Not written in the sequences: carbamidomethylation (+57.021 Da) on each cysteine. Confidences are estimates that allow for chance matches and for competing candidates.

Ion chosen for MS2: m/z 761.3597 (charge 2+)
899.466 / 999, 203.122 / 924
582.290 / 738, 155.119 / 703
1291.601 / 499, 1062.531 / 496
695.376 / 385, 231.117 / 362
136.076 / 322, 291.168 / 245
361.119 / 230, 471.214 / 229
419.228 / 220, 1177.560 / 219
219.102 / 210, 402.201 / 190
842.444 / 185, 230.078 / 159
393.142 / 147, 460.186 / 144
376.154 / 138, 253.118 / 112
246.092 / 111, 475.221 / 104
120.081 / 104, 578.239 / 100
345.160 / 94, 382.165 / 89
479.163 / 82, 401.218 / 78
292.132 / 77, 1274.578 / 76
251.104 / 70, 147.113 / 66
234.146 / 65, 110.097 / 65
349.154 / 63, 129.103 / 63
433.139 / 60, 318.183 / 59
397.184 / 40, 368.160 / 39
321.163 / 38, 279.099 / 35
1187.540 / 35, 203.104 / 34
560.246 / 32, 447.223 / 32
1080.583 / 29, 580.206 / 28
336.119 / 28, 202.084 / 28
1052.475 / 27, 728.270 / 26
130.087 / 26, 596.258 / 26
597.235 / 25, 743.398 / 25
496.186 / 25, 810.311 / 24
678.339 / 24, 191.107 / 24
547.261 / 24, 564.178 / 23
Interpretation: VMNDYGFIYQGSK (secure, 99%)
Mods: none
Monoisotopic mass: 1520.6970 Da
Explained intensity: 76%
Bond coverage: 11 of 12
Taxon: Homo sapiens
Order not fixed by the main ion series: V1-M2
Matched peaks: 147.113 y1, 234.146 y2, 291.168 y3, 419.228 y4, 582.290 y5, 695.376 y6, 842.444 y7, 899.466 y8, 1062.531 y9, 1177.560 y10, 1291.601 y11, 231.117 b2, 345.160 b3, 460.186 b4, 129.103 y1-H2O, 130.087 y1-NH3, 401.218 y4-H2O, 402.201 y4-NH3, 1274.578 y11-NH3, 810.311 b7-NH3, 203.122 a2, 202.084 ND-CO internal, 230.078 ND internal, 246.092 MN internal, 251.104 DY-CO internal, 279.099 DY internal, 292.132 YQ internal, 318.183 GFI internal, 336.119 DYG internal, 349.154 YQG internal, 361.119 MND internal, 368.160 YGF internal, 393.142 NDY internal, 120.081 imm(F), 136.076 imm(Y)

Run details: Biological source: Homo sapiens. Frag. method: HCD.